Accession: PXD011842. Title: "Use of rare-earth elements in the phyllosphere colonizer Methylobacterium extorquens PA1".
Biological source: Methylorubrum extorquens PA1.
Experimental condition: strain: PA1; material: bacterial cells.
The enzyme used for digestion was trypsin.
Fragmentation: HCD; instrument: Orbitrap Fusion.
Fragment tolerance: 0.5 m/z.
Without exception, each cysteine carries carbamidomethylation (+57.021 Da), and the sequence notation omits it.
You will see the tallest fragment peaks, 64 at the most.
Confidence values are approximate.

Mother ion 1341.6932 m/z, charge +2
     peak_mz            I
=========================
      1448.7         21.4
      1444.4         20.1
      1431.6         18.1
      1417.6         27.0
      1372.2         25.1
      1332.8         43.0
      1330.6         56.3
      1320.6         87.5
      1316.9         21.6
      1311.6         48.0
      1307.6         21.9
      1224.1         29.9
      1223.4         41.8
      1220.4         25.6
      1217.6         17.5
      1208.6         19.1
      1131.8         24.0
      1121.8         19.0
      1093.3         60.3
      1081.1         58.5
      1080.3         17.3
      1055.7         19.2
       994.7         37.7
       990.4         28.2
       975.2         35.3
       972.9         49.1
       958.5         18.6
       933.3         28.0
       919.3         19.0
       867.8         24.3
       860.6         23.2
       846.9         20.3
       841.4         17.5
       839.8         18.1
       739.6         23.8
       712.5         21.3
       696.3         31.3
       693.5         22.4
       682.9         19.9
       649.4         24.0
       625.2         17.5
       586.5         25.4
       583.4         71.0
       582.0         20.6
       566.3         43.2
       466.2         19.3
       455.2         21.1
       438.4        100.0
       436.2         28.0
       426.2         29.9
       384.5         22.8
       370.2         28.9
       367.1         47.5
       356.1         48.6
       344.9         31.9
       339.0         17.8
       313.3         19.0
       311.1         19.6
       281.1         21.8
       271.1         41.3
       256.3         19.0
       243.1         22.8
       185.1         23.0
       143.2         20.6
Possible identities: unassigned